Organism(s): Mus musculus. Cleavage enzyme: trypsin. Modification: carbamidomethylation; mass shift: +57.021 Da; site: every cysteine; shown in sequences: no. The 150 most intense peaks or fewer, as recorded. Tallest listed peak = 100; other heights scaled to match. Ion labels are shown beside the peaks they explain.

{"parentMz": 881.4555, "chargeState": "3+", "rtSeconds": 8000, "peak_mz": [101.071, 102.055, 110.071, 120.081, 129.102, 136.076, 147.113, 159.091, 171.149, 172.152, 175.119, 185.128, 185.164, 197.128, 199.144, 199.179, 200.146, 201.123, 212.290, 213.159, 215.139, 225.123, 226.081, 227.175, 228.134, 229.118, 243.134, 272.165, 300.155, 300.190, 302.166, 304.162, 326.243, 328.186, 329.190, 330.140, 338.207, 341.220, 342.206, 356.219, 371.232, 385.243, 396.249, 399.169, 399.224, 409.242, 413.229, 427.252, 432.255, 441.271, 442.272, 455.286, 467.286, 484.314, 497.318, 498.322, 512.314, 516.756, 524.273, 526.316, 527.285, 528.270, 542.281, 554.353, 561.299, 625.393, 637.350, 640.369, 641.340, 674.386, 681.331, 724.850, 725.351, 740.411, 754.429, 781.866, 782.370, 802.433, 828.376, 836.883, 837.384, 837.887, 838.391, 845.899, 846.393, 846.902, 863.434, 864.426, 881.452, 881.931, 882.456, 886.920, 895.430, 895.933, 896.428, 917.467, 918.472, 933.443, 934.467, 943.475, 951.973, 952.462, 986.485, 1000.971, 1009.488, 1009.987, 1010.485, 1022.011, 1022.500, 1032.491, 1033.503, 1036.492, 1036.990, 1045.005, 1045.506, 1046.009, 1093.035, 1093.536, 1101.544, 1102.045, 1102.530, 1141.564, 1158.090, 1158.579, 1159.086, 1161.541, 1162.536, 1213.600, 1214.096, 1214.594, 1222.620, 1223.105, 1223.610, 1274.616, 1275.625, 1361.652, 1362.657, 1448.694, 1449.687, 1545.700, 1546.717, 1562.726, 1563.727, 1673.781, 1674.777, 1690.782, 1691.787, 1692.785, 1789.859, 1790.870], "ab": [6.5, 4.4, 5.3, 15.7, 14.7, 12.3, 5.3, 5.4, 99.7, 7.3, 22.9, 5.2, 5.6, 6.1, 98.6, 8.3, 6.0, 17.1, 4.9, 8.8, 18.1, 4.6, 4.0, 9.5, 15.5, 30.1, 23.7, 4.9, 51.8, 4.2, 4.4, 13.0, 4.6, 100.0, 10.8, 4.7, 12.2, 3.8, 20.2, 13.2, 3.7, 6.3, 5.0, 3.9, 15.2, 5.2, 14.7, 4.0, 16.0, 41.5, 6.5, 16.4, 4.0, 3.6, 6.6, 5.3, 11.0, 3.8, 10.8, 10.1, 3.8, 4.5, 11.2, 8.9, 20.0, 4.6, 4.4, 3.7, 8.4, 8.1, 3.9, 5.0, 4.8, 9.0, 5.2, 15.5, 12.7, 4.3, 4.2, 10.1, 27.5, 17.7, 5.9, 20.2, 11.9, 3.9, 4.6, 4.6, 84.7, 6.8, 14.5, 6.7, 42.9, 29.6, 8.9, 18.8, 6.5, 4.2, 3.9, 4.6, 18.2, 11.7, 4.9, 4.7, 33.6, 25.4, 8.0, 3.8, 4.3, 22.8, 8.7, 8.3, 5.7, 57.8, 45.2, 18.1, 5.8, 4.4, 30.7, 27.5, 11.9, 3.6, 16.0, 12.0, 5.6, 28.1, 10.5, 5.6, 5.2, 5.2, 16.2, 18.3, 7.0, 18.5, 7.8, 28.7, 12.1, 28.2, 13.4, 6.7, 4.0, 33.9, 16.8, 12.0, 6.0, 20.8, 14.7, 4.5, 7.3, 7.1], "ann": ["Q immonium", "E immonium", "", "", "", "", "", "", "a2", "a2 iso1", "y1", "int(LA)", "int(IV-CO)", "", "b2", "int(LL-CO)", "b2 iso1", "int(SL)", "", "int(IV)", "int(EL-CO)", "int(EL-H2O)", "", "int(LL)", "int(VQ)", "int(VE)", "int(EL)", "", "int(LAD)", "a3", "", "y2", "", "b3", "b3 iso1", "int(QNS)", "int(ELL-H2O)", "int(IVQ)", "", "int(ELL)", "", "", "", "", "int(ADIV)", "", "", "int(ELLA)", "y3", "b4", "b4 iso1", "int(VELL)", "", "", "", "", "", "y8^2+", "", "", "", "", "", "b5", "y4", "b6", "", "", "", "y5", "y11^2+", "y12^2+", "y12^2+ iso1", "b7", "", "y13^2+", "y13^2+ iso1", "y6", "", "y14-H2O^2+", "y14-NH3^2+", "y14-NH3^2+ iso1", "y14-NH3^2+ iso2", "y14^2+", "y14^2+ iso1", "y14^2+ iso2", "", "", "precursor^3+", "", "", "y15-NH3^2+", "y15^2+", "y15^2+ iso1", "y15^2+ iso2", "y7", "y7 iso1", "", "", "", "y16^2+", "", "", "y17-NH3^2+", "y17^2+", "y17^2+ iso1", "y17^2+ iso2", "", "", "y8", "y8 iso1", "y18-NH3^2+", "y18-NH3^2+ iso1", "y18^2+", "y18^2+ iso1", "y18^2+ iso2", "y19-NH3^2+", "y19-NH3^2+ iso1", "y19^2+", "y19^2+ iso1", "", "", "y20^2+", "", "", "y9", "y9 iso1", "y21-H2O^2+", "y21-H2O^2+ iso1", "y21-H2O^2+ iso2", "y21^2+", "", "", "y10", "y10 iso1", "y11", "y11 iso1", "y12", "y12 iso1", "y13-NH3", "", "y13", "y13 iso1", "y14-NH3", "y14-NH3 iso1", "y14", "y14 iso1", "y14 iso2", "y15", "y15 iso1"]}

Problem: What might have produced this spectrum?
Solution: VVELLADIVQNSSLEDS[Formyl]QIEKER
Conf.: fairly high

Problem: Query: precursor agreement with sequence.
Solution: The calculated m/z is 881.4555, so the error is 0.0 ppm.